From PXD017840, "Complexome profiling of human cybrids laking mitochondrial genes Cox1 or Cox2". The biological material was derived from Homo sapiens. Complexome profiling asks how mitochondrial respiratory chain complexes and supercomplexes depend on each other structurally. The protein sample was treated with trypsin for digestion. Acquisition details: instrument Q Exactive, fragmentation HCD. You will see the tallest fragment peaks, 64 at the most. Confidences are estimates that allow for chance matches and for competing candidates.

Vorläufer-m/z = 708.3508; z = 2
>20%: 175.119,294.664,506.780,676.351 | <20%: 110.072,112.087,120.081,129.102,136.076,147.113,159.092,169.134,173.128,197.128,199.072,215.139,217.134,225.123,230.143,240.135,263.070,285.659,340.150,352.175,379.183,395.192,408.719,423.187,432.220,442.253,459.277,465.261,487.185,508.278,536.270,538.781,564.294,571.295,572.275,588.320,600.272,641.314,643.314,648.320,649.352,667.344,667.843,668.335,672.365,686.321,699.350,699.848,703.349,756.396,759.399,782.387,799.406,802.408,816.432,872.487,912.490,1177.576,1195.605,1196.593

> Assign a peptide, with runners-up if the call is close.
  (-17.03)-QLDM(+15.99)ILDEQRR [almost certain, 99%]

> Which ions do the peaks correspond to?
imm R-NH3 at 112.087 | y1 at 175.119 | a2 at 197.128 | b2 at 225.123 | b3 at 340.150 | y5^2 at 352.175 | y6^2 at 408.719 | b4-CH4SO at 423.187 | y3-NH3 at 442.253 | y3 at 459.277 | y7^2 at 465.261 | b4 at 487.185 | y8-CH4SO^2 at 506.780 | b5-CH4SO at 536.270 | y8^2 at 538.781 | y4-NH3 at 571.295 | a5 at 572.275 | y4 at 588.320 | b5 at 600.272 | b6-CH4SO at 649.352 | p-CH4SO^2 at 676.351 | y5-NH3 at 686.321 | p-H2O^2 at 699.350 | p-H2O^2 isotope at 699.848 | y5 at 703.349 | y6-NH3 at 799.406 | y6 at 816.432 | y7-NH3 at 912.490

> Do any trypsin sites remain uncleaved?
missed=1; after R10.